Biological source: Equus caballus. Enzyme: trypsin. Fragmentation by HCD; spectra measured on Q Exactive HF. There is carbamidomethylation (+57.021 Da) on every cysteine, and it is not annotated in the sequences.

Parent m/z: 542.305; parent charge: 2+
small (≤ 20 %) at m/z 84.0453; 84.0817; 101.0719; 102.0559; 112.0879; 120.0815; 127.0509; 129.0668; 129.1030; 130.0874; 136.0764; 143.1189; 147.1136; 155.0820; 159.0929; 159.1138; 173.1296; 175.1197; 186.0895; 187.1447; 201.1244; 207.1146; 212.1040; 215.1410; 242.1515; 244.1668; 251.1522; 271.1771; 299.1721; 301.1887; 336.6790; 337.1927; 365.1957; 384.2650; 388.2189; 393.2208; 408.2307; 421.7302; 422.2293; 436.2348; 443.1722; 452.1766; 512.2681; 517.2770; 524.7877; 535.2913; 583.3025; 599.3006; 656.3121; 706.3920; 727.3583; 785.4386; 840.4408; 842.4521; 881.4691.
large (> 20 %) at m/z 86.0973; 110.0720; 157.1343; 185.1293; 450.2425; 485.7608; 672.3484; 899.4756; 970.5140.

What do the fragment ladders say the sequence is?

The precursor sits at m/z 542.305 with charge 2+, so the neutral mass is 1082.595 Da.

y ions, from the C-terminus, starting at water plus a proton (19.018):
y1 147.1136: +128.0958 = K
y2 244.1668: +97.0532 = P
y3 301.1887: +57.0219 = G
y4 388.2189: +87.0302 = S
y5 535.2913: +147.0724 = F
y6 672.3484: +137.0571 = H
y7 785.4386: +113.0902 = L/I
y8 842.4521: +57.0135 = G
y9 899.4756: +57.0235 = G
y10 970.5140: +71.0384 = A
The last y ion falls 113.09 short of MH+, which corresponds to L/I

b ladder (N-terminus first), start = proton (1.007):
b2 185.1293: +184.1220 = a gap consistent with A + L/I
b3 242.1515: +57.0222 = G
b4 299.1721: +57.0206 = G
b 840.4408: +541.2687 = a gap, not read here
Step from the final b ion to the whole peptide (MH+ - H2O): 225.15 = a gap consistent with K + P

The spectrum is assigned to LAGGLHFSGPK, calculated mass 1082.587 Da. The mass differences alone cannot distinguish L from I.

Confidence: confident, 99%
Peak annotations:
- 84.0817: immonium K-NH3
- 86.0973: immonium L/I
- 101.0719: internal AG-CO
- 110.0720: immonium H
- 120.0815: immonium F
- 129.0668: internal AG
- 129.1030: y1-H2O
- 130.0874: y1-NH3
- 147.1136: y1
- 155.0820: internal GP
- 157.1343: a2
- 185.1293: b2
- 186.0895: internal AGG
- 242.1515: b3
- 244.1668: y2
- 251.1522: internal LH
- 271.1771: a4
- 299.1721: b4
- 301.1887: y3
- 336.6790: y6 2+
- 365.1957: internal GGLH
- 388.2189: y4
- 393.2208: y7 2+
- 421.7302: y8 2+
- 422.2293: y8 2+ isotope
- 450.2425: y9 2+
- 485.7608: y10 2+
- 517.2770: y5-H2O
- 535.2913: y5
- 672.3484: y6
- 785.4386: y7
- 840.4408: b9
- 842.4521: y8
- 881.4691: y9-H2O
- 899.4756: y9
- 970.5140: y10